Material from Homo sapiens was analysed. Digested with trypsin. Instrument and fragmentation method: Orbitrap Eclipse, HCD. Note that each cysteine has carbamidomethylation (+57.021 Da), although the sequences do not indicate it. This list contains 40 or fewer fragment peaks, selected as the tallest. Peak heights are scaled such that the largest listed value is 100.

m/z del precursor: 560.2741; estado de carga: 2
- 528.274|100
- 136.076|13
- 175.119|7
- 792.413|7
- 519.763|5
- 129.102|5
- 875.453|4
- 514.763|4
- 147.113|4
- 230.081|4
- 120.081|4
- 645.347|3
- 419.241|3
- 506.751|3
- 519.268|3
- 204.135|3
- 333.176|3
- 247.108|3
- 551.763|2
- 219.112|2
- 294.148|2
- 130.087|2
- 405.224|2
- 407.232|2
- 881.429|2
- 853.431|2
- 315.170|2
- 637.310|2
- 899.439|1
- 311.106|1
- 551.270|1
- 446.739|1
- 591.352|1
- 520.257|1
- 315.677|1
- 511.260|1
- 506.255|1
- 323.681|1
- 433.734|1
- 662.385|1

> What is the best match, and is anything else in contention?
YM(ox)FSRPFR
Reliability: 0.98
Other possibilities: none

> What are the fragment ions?
120.081 = immonium F; 136.076 = immonium Y; 175.119 = y1; 247.108 = b2-CH4SO; 311.106 = b2; 405.224 = y6²⁺; 419.241 = y3; 528.274 = p-CH4SO²⁺; 551.270 = p-H2O²⁺; 551.763 = p-NH3²⁺; 637.310 = b5-CH4SO; 645.347 = y5-NH3; 792.413 = y6-NH3; 881.429 = b7-CH4SO

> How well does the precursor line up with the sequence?
The m/z calculates to 560.2738, so the error is +0.5 ppm.

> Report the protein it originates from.
Large ribosomal subunit protein eL21 (RPL21, P46778), residues 13 to 20.

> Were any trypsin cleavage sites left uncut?
None were missed.

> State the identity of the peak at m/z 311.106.
The peak at m/z 311.106 is the ion b2, which here means the first 2 residues (YM), charge 1+.